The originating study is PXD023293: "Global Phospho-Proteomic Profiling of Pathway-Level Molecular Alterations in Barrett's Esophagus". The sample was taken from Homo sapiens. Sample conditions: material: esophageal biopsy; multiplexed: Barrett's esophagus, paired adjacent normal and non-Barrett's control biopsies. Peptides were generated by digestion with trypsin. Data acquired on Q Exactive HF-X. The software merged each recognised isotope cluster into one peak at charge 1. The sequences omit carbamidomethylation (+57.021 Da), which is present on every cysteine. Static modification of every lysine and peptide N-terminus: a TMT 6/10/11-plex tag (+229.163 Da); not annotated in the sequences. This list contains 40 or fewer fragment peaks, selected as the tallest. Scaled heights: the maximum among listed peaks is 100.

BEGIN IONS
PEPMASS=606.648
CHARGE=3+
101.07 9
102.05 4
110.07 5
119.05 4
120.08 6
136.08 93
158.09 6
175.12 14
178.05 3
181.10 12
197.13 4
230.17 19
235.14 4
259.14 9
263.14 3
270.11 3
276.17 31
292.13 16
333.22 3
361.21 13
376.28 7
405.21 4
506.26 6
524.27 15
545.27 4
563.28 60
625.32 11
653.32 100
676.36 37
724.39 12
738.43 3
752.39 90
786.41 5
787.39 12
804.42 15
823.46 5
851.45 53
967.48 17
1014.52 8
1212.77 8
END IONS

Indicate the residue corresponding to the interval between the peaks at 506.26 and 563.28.
It works out to 57.02, which fits glycine (G) (residue mass 57.02).

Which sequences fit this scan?
MYEVVYQIGTETR
Estimated confidence: 99%

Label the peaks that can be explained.
imm. Q 101.07 | imm. E 102.05 | imm. Y 136.08 | y1-NH3 158.09 | y1 175.12 | whole tag 230.17 | y2-NH3 259.14 | y2 276.17 | YQ internal 292.13 | a1 333.22 | b1 361.21 | y3 405.21 | y4 506.26 | b2 524.27 | y5-H2O 545.27 | y5 563.28 | a3 625.32 | b3 653.32 | y6 676.36 | a4 724.39 | b4 752.39 | y7-H2O 786.41 | y7-NH3 787.39 | y7 804.42 | a5 823.46 | b5 851.45 | y8 967.48 | b6 1014.52

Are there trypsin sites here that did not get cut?
Missed cleavages: none.